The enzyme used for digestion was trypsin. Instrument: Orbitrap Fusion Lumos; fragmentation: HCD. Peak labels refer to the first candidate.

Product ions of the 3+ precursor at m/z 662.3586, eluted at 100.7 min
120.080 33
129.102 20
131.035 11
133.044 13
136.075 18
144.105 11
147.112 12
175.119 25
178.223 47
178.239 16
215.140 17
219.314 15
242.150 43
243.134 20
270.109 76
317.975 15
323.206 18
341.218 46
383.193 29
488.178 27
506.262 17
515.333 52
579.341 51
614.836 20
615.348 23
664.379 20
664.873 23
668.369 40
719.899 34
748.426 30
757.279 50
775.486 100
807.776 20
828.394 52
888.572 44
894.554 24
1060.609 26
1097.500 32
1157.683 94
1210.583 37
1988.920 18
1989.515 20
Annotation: 120.080 is imm F, 133.044 is imm C(cam), 175.119 is y1, 242.150 is b2, 270.109 is PGD internal, 323.206 is b3-H2O, 341.218 is b3, 383.193 is PGDL internal, 515.333 is y4, 579.341 is y10^2+, 668.369 is b6, 775.486 is y6, 828.394 is b7, 888.572 is y7, 1060.609 is y9, 1097.500 is b10, 1157.683 is y10, 1210.583 is b11
Putative IDs:
1. QLVPTEC(cam)PGDLLFNLLR	99%
Modified residues: carbamidomethylation on C7; Monoisotopic mass: 1984.0452 Da; Mass error: +4.4 ppm; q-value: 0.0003; Measured neutral mass: 1984.054 Da